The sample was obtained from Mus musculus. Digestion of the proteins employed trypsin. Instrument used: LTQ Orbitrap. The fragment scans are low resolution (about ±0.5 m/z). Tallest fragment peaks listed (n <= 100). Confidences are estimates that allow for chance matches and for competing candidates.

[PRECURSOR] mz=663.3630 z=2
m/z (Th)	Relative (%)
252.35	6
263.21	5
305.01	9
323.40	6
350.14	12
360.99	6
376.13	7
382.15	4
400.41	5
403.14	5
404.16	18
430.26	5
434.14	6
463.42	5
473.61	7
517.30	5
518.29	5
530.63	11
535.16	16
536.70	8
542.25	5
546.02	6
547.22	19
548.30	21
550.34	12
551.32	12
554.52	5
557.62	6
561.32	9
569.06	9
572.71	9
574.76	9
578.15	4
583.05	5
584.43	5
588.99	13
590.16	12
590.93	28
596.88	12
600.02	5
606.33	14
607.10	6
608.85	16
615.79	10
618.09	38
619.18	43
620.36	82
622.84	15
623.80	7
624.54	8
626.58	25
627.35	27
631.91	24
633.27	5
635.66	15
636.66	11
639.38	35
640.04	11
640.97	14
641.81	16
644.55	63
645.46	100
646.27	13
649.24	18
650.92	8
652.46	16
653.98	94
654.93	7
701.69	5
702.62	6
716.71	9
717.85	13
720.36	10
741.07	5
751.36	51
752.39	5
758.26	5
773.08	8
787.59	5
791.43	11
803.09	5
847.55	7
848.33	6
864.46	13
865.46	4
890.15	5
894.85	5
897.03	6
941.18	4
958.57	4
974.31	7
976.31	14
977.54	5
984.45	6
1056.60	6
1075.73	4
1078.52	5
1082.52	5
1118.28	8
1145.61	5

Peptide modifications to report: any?
Yes, carbamidomethylation on C1 and a heavy SILAC label on R12.

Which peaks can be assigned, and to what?
252.35 -> y2, 323.40 -> y3, 652.46 -> y6, 751.36 -> y7, 864.46 -> y8, 1078.52 -> y10, 1145.61 -> b11, 847.55 -> y8-NH3, 1056.60 -> b10-H2O, 434.14 -> a4, 547.22 -> a5, 653.98 -> p-H2O(2+), 752.39 -> y7+i, 865.46 -> y8+i

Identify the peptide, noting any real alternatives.
C[Carbamidomethyl]STLIVTDLAAR[Label:13C(6)] [0.95]

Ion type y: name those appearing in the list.
y2, y3, y6, y7, y8 and y10.

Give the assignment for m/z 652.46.
m/z: 652.46 | Ion: y6 | Description: the last 6 residues (TDLAAR), charge 1+

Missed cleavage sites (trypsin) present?
No site was missed.